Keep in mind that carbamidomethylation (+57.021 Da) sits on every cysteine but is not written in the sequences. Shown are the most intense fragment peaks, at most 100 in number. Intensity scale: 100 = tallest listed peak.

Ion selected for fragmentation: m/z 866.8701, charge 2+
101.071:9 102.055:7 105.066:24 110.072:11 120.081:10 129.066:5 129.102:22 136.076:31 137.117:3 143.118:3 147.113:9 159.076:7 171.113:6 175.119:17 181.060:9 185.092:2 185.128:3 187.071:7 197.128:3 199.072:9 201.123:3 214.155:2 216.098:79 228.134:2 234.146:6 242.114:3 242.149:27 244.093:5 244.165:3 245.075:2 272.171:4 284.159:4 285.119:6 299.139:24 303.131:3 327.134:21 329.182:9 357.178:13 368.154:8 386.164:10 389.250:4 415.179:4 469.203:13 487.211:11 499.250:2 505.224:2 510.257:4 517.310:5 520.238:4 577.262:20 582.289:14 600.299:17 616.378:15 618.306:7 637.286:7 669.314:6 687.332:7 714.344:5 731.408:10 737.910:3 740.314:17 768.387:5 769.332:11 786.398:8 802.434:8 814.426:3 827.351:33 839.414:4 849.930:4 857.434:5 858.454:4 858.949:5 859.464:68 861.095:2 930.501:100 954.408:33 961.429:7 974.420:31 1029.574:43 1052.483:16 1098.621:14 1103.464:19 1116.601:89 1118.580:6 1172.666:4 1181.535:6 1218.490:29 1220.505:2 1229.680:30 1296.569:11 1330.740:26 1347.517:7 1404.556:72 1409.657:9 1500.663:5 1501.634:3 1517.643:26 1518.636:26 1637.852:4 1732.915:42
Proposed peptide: SQLGEDEFSYGYDGR[Label:13C(6)15N(4)] - confident, 99%
PTMs: a heavy SILAC label on R15; Matched intensity: 34%; Cleavages seen: 13 of 14; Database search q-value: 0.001; From protein: Nuclear calmodulin-binding protein (URP, Q9YHD2); Position in protein: 306-320; Taxon: Gallus gallus; Stretches of unproven order: S1-Q2
Annotation: Q immonium (101.071), E immonium (102.055), F immonium (120.081), Y immonium (136.076), y1 (185.128), b2-NH3 (199.072), b2 (216.098), y2 (242.149), b3 (329.182), y3 (357.178), int. LGED (415.179), y4 (520.238), y5 (577.262), y6 (740.314), y7 (827.351), y8 (974.420), y9 (1103.464), y10 (1218.490), y11 (1347.517), y12 (1404.556), y13 (1517.643), y13 isotope (1518.636)

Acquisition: Material from Gallus gallus was analysed. Digestion protease: trypsin. Acquired on LTQ Orbitrap Velos.